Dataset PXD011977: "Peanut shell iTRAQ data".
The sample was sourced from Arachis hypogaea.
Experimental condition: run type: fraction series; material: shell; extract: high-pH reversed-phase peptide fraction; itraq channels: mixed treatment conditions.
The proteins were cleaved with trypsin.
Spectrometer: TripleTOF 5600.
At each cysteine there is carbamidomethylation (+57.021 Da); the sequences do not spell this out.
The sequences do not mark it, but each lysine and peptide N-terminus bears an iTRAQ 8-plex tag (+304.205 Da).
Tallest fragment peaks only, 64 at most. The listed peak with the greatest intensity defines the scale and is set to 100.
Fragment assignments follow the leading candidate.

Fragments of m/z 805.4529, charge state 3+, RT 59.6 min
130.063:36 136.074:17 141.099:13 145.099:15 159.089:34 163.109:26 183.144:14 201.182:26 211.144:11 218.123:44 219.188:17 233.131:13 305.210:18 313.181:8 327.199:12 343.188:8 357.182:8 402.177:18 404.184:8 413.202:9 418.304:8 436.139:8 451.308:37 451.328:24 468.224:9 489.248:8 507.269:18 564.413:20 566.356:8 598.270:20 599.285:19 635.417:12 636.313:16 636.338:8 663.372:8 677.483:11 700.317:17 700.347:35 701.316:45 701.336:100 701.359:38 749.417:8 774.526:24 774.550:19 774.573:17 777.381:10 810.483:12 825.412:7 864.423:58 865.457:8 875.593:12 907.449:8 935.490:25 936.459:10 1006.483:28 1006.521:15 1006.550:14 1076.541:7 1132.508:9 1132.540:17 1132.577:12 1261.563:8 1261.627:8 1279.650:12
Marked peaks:
| m/z | ion |
|---|---|
| 564.413 | y2 +LK |
| 677.483 | y3 +L |
| 774.550 | y4 +P |
| 875.593 | y5 +T |
| 507.269 | b2 +SD |
| 636.313 | b3 +E |
| 864.423 | b5 +LD |
| 1006.483 | b7 +AA |
| 159.089 | Imm-W |
| 305.210 | whole tag |
Possible identities: {"SDELDAAWSLFTPLLK": 0.99}
Mods: only the fixed ones | Error: +0.6 ppm | Explained intensity: 20%